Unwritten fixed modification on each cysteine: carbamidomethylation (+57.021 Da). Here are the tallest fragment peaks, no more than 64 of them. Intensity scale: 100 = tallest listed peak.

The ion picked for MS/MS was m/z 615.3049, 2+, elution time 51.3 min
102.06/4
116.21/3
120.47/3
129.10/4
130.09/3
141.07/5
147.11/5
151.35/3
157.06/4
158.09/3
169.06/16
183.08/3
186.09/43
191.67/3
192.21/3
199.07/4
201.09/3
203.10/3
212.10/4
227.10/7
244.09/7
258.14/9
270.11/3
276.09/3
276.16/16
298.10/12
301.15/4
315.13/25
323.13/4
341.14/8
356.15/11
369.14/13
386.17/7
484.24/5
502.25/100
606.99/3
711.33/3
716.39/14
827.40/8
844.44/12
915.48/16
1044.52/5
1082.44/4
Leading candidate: ANEAQTIPEEK (confidence 0.99)
PTMs: none
Elemental formula: C51H84N14O21
Precursor error: +1.4 ppm
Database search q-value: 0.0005
Protein match: 60S ribosomal protein L6 (LOC112289157, A9S9Y8)
Protein positions: 176-186
Organism: Physcomitrium patens
Neutral mass: 1228.595 Da
Residues whose order the peaks leave open: A1-N2, T6-I7, P8-E9
Identified fragments: y4 at 502.25, b2 at 186.09, b3 at 315.13, b2-NH3 at 169.06, y2 at 276.16, y8 at 915.48, y6 at 716.39, b4-NH3 at 369.14, b3-NH3 at 298.10, y7 at 844.44, internal PEE at 356.15, y2-H2O at 258.14, internal NE at 244.09, internal PE at 227.10, b4 at 386.17, y9 at 1044.52, y4-H2O at 484.24, y1 at 147.11, internal AQT at 301.15, y1-H2O at 129.10, immonium E at 102.06, b7-NH3 at 711.33, y1-NH3 at 130.09, a2 at 158.09, internal EA at 201.09, internal EA-H2O at 183.08

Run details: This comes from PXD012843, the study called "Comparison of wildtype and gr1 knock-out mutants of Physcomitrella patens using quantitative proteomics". The sample material stems from Physcomitrium patens. Proteins were proteolysed with trypsin. Recorded with HCD fragmentation (instrument: Q Exactive).